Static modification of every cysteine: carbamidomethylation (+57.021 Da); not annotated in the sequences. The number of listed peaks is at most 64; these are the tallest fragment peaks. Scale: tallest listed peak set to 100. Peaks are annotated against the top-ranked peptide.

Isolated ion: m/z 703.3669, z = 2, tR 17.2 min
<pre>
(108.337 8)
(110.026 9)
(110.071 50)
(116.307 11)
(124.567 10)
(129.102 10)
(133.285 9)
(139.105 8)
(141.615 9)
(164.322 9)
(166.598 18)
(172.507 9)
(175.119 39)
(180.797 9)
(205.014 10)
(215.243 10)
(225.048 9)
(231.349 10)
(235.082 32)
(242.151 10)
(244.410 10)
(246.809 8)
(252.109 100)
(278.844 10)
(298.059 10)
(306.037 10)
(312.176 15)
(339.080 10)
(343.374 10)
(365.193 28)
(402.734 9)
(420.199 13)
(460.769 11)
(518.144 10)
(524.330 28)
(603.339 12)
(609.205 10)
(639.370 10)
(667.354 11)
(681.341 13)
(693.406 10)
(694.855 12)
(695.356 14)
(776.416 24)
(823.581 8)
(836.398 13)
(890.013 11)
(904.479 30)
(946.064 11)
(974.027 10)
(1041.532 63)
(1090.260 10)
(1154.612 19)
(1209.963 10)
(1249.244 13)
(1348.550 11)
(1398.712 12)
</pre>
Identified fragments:
175.119: y1 +R
312.176: y2 +H
524.330: y4 +IV
776.416: y6 +HD
904.479: y7 +Q
1041.532: y8 +H
1154.612: y9 +I
252.109: b2 +NH
365.193: b3 +I
235.082: b2-NH3
694.855: precursor-NH3^2+
110.071: H immonium
695.356: precursor-NH3^2+ isotope
Leading candidate: NHIHQHDIVHR (firm)
Mods: none
Mass error: +4.9 ppm
Intensity explained: 50%
Backbone bonds with an ion: 7 of 10
Observed mass: 1404.719 Da
Stretches of unproven order: N1-H2, H6-D7, I8-V9

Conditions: Species of origin: Homo sapiens. Sample conditions: clinical group: histologically normal; time: adult; material: lung; extract: basic reversed-phase peptide fractionation; method: basic reversed-phase fractionation, LTQ Orbitrap Velos; fraction: 22. Fragmentation by HCD.